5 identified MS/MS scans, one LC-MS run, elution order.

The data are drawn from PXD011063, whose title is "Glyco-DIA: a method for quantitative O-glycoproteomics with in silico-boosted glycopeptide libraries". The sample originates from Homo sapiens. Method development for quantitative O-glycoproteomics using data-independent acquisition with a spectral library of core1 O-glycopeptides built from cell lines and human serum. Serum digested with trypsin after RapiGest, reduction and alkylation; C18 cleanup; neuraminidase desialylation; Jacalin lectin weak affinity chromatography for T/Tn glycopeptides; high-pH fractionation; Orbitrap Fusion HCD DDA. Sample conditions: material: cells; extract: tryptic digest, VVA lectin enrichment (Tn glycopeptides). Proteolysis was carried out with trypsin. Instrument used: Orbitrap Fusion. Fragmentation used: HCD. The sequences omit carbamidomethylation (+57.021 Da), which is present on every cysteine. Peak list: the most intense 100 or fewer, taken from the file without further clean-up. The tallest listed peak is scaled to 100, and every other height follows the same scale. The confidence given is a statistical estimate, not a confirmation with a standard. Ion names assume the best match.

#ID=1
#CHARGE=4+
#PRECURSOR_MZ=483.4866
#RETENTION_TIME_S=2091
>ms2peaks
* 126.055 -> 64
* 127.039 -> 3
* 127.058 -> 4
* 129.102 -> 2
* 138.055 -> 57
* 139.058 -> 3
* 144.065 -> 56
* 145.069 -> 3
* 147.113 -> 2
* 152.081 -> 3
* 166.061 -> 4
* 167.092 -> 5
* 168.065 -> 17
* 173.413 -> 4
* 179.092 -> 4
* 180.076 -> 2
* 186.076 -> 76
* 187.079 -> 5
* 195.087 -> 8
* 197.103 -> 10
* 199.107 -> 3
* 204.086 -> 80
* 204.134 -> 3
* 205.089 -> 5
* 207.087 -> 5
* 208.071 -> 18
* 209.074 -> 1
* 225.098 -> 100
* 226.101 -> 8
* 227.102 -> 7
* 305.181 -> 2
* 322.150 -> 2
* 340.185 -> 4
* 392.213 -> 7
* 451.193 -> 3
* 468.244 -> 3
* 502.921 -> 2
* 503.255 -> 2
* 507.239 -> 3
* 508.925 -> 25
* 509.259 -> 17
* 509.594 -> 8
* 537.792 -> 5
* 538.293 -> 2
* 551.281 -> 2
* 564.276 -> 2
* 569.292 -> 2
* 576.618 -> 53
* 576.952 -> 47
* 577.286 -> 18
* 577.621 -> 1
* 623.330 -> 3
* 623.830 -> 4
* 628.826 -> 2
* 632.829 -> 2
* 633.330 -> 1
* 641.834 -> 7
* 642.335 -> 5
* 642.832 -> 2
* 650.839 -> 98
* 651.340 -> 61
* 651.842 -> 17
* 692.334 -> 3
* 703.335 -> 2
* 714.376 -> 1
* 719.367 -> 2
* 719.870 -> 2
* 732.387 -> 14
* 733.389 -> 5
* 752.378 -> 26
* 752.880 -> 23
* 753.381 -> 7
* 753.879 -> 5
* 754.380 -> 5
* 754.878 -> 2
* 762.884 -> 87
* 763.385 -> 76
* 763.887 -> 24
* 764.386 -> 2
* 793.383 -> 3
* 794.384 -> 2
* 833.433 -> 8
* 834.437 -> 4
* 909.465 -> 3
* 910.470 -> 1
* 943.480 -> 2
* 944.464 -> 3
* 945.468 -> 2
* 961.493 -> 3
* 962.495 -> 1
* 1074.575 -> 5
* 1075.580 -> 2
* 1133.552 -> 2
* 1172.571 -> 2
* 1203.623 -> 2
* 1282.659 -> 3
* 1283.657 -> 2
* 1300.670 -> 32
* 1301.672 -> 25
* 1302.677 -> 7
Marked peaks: y1 +K at 147.113 | y2 +G at 204.134 | y3 +T at 305.181 | y4 +S at 392.213 | y5 +D at 507.239 | y7 +PK at 732.387 | y8 +T at 833.433 | y9 +Q at 961.493 | y10 +L at 1074.575 | y10 2+ at 537.792 | y11 +E at 1203.623 | y12 +P at 1300.670 | y12 2+ at 650.839 | y13 2+ +H at 719.367 | b2 +SH at 225.098 | b3 +P at 322.150 | b4 +E at 451.193 | b5 +L at 564.276 | b6 +Q at 692.334 | b7 +T at 793.383 | b9 3+ +PK at 340.185 | b10 +D at 1133.552 | y1-H2O at 129.102 | y7-H2O at 714.376 | y9-H2O at 943.480 | y9-NH3 at 944.464 | y12-H2O at 1282.659 | y12-H2O 2+ at 641.834 | b2-H2O at 207.087 | a2 at 197.103 | HexNAc fragment at 138.055 | HexNAc fragment at 144.065 | HexNAc-2H2O at 168.065 | HexNAc-H2O at 186.076 | HexNAc at 204.086 | Y0 3+ at 508.925 | Y1 3+ at 576.618 | Y0 2+ at 762.884 | int. TP at 199.107 | int. PE at 227.102 | int. PELQ at 468.244 | int. PELQT at 569.292 | HexNAc fragment M+1 at 139.058 | HexNAc fragment M+1 at 145.069 | HexNAc-H2O M+1 at 187.079 | HexNAc M+1 at 205.089 | b2 M+1 at 226.101 | Y0 3+ M+1 at 509.259 | Y0 3+ M+2 at 509.594 | y10 2+ M+1 at 538.293 | Y1 3+ M+1 at 576.952 | Y1 3+ M+2 at 577.286 | Y1 3+ M+3 at 577.621 | y12-H2O 2+ M+1 at 642.335 | y12-H2O 2+ M+2 at 642.832 | y12 2+ M+1 at 651.340 | y12 2+ M+2 at 651.842 | y13 2+ M+1 at 719.870 | y7 M+1 at 733.389 | Y0 2+ M+1 at 763.385 | Y0 2+ M+2 at 763.887 | Y0 2+ M+3 at 764.386 | b7 M+1 at 794.384 | y8 M+1 at 834.437 | y9-NH3 M+1 at 945.468 | y9 M+1 at 962.495 | y10 M+1 at 1075.580 | y12-H2O M+1 at 1283.657 | y12 M+1 at 1301.672 | y12 M+2 at 1302.677
Match: SHPELQTPKDSTGK + O-linked sugar of composition HexNAc2 (+406.159 Da) (site open)
Confidence in the match: high, 90%
Next best: none in contention
Neutral mass: 1929.917 Da

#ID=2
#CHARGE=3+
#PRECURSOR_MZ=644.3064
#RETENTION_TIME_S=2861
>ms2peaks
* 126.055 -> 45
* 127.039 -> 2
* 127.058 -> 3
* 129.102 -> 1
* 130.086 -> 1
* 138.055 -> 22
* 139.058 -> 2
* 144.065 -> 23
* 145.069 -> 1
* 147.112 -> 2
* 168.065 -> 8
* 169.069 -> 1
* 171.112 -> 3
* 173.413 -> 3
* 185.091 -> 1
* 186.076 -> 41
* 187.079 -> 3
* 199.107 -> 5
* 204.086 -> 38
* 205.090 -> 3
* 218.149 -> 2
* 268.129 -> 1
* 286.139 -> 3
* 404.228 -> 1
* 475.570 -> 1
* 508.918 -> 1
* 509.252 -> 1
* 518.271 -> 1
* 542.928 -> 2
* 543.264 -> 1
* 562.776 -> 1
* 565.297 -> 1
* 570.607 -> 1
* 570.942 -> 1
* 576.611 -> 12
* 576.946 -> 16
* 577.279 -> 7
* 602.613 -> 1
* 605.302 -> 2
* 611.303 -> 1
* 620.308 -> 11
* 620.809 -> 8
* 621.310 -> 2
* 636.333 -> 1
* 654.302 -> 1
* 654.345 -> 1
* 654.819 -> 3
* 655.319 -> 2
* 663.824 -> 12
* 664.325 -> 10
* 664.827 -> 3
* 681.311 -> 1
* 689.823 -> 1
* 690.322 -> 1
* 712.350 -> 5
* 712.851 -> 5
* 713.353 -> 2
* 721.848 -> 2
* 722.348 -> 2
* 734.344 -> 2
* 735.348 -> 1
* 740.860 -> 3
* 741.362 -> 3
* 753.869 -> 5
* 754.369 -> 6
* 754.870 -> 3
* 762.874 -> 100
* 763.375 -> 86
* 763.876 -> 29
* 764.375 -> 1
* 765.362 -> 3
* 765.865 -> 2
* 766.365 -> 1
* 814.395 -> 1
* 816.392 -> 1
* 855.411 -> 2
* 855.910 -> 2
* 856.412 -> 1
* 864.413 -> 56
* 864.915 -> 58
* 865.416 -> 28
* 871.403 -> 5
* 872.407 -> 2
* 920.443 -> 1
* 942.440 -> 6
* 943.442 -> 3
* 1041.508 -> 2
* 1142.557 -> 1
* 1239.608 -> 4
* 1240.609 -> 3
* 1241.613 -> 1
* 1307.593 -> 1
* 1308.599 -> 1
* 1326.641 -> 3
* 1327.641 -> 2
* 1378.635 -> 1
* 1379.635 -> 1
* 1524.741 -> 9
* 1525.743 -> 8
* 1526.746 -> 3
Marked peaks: y1 +K at 147.112 | y2 +A at 218.149 | y5 +SNW at 605.302 | y6 +E at 734.344 | y7 +H at 871.403 | y8 +A at 942.440 | y9 +V at 1041.508 | y11 +PT at 1239.608 | y11 2+ at 620.308 | y12 +S at 1326.641 | y12 2+ at 663.824 | y13 2+ +P at 712.350 | b2 +TP at 199.107 | b3 +S at 286.139 | b13 at 1378.635 | y1-H2O at 129.102 | y12-H2O 2+ at 654.819 | b3-H2O at 268.129 | a2 at 171.112 | HexNAc fragment at 138.055 | HexNAc fragment at 144.065 | HexNAc-2H2O at 168.065 | HexNAc-H2O at 186.076 | HexNAc at 204.086 | Y0 3+ at 508.918 | Y1 3+ at 576.611 | Y0 2+ at 762.874 | Y1 2+ at 864.413 | Y0 at 1524.741 | int. PS at 185.091 | HexNAc fragment M+1 at 139.058 | HexNAc fragment M+1 at 145.069 | HexNAc-2H2O M+1 at 169.069 | HexNAc-H2O M+1 at 187.079 | HexNAc M+1 at 205.090 | Y0 3+ M+1 at 509.252 | Y1 3+ M+1 at 576.946 | Y1 3+ M+2 at 577.279 | y11 2+ M+1 at 620.809 | y11 2+ M+2 at 621.310 | y12-H2O 2+ M+1 at 655.319 | y12 2+ M+1 at 664.325 | y12 2+ M+2 at 664.827 | y13 2+ M+1 at 712.851 | y13 2+ M+2 at 713.353 | y6 M+1 at 735.348 | Y0 2+ M+1 at 763.375 | Y0 2+ M+2 at 763.876 | Y0 2+ M+3 at 764.375 | Y1 2+ M+1 at 864.915 | Y1 2+ M+2 at 865.416 | y7 M+1 at 872.407 | y8 M+1 at 943.442 | y11 M+1 at 1240.609 | y11 M+2 at 1241.613 | y12 M+1 at 1327.641 | b13 M+1 at 1379.635 | Y0 M+1 at 1525.743 | Y0 M+2 at 1526.746
Match: TPSPTVAHESNWAK + O-linked sugar of composition HexNAc2 (+406.159 Da) (site open)
Confidence in the match: high, 90%
Next best: none in contention
Neutral mass: 1929.897 Da

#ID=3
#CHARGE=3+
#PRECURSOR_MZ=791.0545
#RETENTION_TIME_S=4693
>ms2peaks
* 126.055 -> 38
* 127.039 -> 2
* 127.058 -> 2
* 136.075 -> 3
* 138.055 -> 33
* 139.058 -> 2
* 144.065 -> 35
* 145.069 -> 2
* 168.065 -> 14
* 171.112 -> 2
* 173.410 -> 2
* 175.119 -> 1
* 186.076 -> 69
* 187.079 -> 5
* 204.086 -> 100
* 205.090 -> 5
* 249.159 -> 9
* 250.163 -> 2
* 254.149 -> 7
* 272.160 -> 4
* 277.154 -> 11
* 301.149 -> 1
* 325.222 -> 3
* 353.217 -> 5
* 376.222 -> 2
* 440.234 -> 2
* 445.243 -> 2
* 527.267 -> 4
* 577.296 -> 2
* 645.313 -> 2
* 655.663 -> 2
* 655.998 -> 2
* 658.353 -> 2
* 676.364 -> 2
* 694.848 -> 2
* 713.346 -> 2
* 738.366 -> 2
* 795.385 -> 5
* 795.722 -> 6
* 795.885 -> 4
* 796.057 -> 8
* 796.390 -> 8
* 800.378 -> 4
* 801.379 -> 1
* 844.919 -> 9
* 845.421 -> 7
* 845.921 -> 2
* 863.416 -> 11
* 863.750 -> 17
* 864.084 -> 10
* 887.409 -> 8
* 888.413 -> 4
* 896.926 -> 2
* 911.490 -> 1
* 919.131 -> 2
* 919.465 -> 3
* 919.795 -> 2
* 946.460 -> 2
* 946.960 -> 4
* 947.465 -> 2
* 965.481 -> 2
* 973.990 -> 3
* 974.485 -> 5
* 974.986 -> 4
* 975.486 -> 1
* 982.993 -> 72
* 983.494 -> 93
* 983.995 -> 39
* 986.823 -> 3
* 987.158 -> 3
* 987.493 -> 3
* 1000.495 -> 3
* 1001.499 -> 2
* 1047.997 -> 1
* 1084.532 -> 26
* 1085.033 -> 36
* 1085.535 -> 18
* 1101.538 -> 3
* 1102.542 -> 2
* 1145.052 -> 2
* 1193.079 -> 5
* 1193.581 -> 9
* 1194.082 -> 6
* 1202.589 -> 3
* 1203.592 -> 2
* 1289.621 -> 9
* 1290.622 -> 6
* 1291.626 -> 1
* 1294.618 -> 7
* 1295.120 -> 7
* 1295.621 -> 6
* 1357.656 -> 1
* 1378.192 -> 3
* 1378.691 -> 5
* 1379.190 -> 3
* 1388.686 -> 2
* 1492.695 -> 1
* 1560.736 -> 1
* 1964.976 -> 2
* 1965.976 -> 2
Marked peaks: y1 +R at 175.119 | y4 +GHA at 440.234 | y5 +S at 527.267 | y6 +W at 713.346 | y7 +S at 800.378 | y8 +S at 887.409 | y9 +L at 1000.495 | y10 +T at 1101.538 | y11 +T at 1202.589 | y12 +S at 1289.621 | y12 2+ at 645.313 | y13 +V at 1388.686 | y13 2+ at 694.848 | y14 2+ +S at 738.366 | y15 2+ +N at 795.385 | y16 2+ +V at 844.919 | b2 +LY at 277.154 | b3 +V at 376.222 | b5 +NS at 577.296 | b6 +V at 676.364 | b6-H2O at 658.353 | a2 at 249.159 | HexNAc fragment at 138.055 | HexNAc fragment at 144.065 | HexNAc-2H2O at 168.065 | HexNAc-H2O at 186.076 | HexNAc at 204.086 | Y0 3+ at 655.663 | Y0 2+ at 982.993 | Y0 at 1964.976 | int. VNS at 301.149 | immonium Y at 136.075 | HexNAc fragment M+1 at 139.058 | HexNAc fragment M+1 at 145.069 | HexNAc-H2O M+1 at 187.079 | HexNAc M+1 at 205.090 | a2 M+1 at 250.163 | Y0 3+ M+1 at 655.998 | y15 2+ M+1 at 795.885 | y7 M+1 at 801.379 | y16 2+ M+1 at 845.421 | y16 2+ M+2 at 845.921 | y8 M+1 at 888.413 | Y0 2+ M+1 at 983.494 | Y0 2+ M+2 at 983.995 | y9 M+1 at 1001.499 | y10 M+1 at 1102.542 | y11 M+1 at 1203.592 | y12 M+1 at 1290.622 | y12 M+2 at 1291.626 | Y0 M+1 at 1965.976
Match: LYVNSVSTTLSSWSGHAR with O-linked sugar of composition HexNAc2 (+406.159 Da) (unlocalised)
Confidence in the match: high, 90%
Next best: none in contention
Neutral mass: 2370.142 Da

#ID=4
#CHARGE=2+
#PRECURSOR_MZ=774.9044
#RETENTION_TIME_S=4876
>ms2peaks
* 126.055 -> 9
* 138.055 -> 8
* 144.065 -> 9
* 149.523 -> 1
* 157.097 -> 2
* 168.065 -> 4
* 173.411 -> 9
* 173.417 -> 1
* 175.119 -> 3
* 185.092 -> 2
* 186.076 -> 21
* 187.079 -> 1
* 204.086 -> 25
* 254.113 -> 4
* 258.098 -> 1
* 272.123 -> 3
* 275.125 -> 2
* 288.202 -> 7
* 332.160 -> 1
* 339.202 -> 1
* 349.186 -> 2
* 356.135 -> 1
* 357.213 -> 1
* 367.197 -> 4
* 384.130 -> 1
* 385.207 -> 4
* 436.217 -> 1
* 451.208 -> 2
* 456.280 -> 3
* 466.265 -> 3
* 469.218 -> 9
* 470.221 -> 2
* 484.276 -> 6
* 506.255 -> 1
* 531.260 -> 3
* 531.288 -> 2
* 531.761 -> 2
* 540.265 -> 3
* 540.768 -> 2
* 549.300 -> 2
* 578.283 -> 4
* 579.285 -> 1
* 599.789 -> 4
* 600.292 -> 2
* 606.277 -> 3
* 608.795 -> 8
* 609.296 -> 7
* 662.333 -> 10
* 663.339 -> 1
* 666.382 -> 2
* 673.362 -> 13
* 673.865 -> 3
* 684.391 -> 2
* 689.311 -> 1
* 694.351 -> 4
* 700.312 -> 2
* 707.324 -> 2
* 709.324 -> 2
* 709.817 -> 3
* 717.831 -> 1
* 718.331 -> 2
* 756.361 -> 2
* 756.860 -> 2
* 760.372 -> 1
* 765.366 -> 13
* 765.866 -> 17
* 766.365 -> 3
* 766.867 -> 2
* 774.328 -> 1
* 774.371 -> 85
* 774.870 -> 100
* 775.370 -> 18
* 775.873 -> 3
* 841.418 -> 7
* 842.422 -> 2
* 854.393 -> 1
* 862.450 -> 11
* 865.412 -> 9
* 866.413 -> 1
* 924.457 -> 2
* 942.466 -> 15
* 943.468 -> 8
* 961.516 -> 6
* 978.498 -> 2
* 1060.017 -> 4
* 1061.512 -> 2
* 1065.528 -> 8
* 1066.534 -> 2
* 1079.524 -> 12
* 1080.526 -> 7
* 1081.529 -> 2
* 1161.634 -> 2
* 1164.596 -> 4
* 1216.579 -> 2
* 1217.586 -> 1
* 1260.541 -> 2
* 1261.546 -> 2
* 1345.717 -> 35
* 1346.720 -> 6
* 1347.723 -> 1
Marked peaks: y6 at 662.333 | y8 +SL at 862.450 | y9 +V at 961.516 | y11 +SL at 1161.634 | b2 +SP at 185.092 | b3 +S at 272.123 | b4 +L at 385.207 | b5 +V at 484.276 | b7 +SL at 684.391 | b3-H2O at 254.113 | b4-H2O at 367.197 | b5-H2O at 466.265 | b7-H2O at 666.382 | a2 at 157.097 | a4 at 357.213 | a5 at 456.280 | HexNAc fragment at 138.055 | HexNAc fragment at 144.065 | HexNAc-2H2O at 168.065 | HexNAc-H2O at 186.076 | HexNAc at 204.086 | Y0 2+ at 673.362 | Y0 at 1345.717 | HexNAc-H2O M+1 at 187.079 | y6 M+1 at 663.339 | Y0 2+ M+1 at 673.865 | Y0 M+1 at 1346.720 | Y0 M+2 at 1347.723
Match: SPSLVSLPTESTK with O-linked sugar of composition HexNAc1 (+203.079 Da); the site is not settled
Confidence in the match: high, 90%
Next best: none in contention
Neutral mass: 1547.794 Da

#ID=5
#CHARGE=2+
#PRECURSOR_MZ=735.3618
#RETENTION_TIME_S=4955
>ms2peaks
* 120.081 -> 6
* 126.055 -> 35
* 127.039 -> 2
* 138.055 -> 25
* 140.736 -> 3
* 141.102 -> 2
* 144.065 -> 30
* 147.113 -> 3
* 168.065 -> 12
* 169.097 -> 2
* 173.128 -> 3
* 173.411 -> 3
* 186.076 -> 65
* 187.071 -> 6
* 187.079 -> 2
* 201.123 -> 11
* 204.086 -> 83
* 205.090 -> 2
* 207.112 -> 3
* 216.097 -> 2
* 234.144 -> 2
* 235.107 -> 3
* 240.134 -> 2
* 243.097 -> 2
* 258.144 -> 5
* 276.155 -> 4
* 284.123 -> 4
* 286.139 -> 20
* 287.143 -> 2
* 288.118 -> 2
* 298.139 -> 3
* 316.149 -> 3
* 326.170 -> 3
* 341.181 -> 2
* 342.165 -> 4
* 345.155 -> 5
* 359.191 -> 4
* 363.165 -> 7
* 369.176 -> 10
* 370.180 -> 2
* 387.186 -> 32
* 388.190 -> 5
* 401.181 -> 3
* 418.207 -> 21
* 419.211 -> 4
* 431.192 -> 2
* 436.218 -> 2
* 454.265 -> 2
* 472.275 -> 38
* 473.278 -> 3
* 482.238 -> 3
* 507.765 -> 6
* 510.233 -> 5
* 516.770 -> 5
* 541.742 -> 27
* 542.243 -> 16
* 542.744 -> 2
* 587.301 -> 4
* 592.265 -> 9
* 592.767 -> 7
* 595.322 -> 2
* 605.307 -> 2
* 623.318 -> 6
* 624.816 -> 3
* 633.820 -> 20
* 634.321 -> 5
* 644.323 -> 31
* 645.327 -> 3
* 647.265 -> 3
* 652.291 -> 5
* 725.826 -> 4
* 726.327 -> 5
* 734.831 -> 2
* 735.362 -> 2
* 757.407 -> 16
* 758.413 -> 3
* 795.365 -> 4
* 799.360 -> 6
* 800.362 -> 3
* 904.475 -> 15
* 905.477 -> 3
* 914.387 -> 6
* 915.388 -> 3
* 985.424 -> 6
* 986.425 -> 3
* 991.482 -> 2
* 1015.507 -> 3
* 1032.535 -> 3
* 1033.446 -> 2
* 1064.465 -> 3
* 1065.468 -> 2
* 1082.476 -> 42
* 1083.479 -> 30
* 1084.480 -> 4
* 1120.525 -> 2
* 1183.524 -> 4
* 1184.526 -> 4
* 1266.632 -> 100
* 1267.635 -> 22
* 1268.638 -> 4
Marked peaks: y1 +K at 147.113 | y2 +E at 276.155 | y4 +PV at 472.275 | y5 +D at 587.301 | y6 +G at 644.323 | y7 +L at 757.407 | y8 +F at 904.475 | y9 +Q at 1032.535 | y9 2+ at 516.770 | b2 +FS at 235.107 | b3 +Q at 363.165 | b4 +F at 510.233 | b5 +L at 623.318 | b7 +GD at 795.365 | b9 +PV at 991.482 | b10 +E at 1120.525 | y2-H2O at 258.144 | y4-H2O at 454.265 | y9-NH3 at 1015.507 | y9-H2O 2+ at 507.765 | b3-H2O at 345.155 | b5-H2O at 605.307 | a2 at 207.112 | a4 at 482.238 | a5 at 595.322 | HexNAc fragment at 138.055 | HexNAc fragment at 144.065 | HexNAc-2H2O at 168.065 | HexNAc-H2O at 186.076 | HexNAc at 204.086 | Y0 2+ at 633.820 | Y0 at 1266.632 | p 2+ at 735.362 | int. SQ at 216.097 | int. LGD at 286.139 | int. PVE at 326.170 | int. GDPV at 369.176 | immonium F at 120.081 | HexNAc-H2O M+1 at 187.079 | HexNAc M+1 at 205.090 | int. LGD M+1 at 287.143 | int. GDPV M+1 at 370.180 | y4 M+1 at 473.278 | Y0 2+ M+1 at 634.321 | y6 M+1 at 645.327 | y7 M+1 at 758.413 | y8 M+1 at 905.477 | Y0 M+1 at 1267.635 | Y0 M+2 at 1268.638
Match: FS[+203.0794]QFLGDPVEK
Confidence in the match: high, 90%
Next best: none in contention
Calculated mass: 1468.7086 Da
Precursor error: +0.3 ppm
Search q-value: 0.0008
Species: Homo sapiens
Neutral mass: 1468.709 Da